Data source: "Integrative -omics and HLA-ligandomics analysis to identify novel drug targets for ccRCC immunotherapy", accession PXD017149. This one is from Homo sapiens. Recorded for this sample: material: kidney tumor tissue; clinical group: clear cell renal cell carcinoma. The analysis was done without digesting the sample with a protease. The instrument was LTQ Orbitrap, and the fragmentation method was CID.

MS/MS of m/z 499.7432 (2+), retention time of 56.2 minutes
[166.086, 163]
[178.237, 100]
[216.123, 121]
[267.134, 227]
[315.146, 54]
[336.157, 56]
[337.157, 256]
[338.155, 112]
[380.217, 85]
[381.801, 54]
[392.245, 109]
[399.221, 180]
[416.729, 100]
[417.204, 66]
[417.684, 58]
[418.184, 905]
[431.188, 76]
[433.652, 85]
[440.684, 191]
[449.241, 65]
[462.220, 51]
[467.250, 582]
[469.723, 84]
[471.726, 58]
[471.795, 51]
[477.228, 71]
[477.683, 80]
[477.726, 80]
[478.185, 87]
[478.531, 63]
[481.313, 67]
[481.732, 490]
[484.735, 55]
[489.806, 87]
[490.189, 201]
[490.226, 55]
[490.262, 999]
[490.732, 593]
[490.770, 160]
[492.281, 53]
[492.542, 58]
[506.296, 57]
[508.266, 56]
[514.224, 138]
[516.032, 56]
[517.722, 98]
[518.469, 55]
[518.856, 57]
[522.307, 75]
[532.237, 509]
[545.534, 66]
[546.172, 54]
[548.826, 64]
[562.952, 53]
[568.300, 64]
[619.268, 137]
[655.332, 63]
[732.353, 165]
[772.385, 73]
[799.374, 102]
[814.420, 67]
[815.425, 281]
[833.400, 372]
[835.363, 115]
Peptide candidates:
* SQQSTSLTF (prob. 85%)
* NTTNTSLTF (prob. 15%)
The fragments do not clearly separate these candidates.
Source protein: FERM, ARHGEF and pleckstrin domain-containing protein 1 (FARP1, Q9Y4F1)
Protein's organism: Homo sapiens
Residues the ladder does not order: S1-Q3
Ions assigned for the leading candidate: y1 166.086, y2 267.134, y3 380.217, b4 431.188, y4-H2O 449.241, y4 467.250, b5-H2O 514.224, b5 532.237, y5 568.300, b6 619.268, y6 655.332, b7 732.353, b8 833.400